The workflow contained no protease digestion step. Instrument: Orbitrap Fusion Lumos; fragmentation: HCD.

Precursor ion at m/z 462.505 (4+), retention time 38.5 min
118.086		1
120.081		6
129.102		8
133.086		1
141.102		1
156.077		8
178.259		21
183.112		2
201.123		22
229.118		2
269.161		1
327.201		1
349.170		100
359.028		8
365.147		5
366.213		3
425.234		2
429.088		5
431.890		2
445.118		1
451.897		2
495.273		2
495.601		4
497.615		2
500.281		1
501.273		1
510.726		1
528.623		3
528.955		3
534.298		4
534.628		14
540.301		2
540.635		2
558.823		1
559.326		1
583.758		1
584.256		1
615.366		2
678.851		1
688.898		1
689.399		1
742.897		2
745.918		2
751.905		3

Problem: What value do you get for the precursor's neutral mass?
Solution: The expression (m/z − 1.00728) × 4 evaluates to 1845.991 Da.

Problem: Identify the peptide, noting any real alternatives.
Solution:
* DLQNFLKKENKNEKV (almost certain)

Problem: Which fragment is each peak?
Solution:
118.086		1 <y1>
120.081		6 <Imm-F>
129.102		8 <none>
133.086		1 <none>
141.102		1 <none>
156.077		8 <none>
178.259		21 <none>
183.112		2 <none>
201.123		22 <a2>
229.118		2 <b2>
269.161		1 <none>
327.201		1 <none>
349.170		100 <none>
359.028		8 <none>
365.147		5 <none>
366.213		3 <none>
425.234		2 <none>
429.088		5 <none>
431.890		2 <none>
445.118		1 <none>
451.897		2 <none>
495.273		2 <none>
495.601		4 <none>
497.615		2 <y12+++>
500.281		1 <none>
501.273		1 <none>
510.726		1 <none>
528.623		3 <none>
528.955		3 <none>
534.298		4 <none>
534.628		14 <none>
540.301		2 <y13+++>
540.635		2 <y13+++ iso1>
558.823		1 <y9++>
559.326		1 <y9++ iso1>
583.758		1 <none>
584.256		1 <none>
615.366		2 <y10++>
678.851		1 <none>
688.898		1 <y11++>
689.399		1 <y11++ iso1>
742.897		2 <none>
745.918		2 <y12++>
751.905		3 <none>

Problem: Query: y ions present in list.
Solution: y1, y9, y10, y11, y12 and y13.

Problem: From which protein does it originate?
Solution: Protein S100-A9 (S100A9, P06702), residues 44 to 58.

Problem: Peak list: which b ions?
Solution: b2.